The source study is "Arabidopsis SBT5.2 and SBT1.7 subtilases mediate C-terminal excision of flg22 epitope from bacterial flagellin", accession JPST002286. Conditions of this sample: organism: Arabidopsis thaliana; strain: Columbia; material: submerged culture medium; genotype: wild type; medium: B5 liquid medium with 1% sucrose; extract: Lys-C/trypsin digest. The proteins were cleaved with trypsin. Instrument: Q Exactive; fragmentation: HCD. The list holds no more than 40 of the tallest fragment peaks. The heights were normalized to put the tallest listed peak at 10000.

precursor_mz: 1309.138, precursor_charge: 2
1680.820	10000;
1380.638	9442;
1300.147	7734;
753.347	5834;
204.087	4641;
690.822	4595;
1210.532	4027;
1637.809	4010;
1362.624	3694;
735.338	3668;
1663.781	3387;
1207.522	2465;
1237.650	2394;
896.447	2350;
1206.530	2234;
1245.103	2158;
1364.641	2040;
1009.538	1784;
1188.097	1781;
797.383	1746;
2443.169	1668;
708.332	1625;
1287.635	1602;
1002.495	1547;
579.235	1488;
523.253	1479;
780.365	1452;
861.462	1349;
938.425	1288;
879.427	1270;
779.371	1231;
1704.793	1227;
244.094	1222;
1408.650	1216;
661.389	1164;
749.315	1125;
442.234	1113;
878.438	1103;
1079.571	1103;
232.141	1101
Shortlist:
- ENPTVNAAVILDGSPVTADFRC(+57.02)DR, 90%
Modified residues: carbamidomethylation on C22
Chemical formula: C110H177N33O39S
Monoisotopic mass: 2616.2602 Da
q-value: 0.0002
Protein: Protease inhibitor (At2g38870, Q9ZV18)
Protein positions: 29-52
Residues whose order the peaks leave open: E1-N2, P3-A8, L11-D12, G13-D19, F20-D23
Ion assignments: 1380.638 y12; 1300.147 parent-H2O^2; 753.347 y5; 690.822 y12^2; 1362.624 y12-H2O; 735.338 y5-H2O; 1237.650 b12; 896.447 b9; 1009.538 b10; 797.383 b8; 2443.169 b23; 708.332 b7-H2O; 579.235 int DFRC(+57.02); 523.253 b5-H2O; 879.427 b9-NH3; 779.371 b8-H2O; 1704.793 y15-NH3; 244.094 b2; 878.438 b9-H2O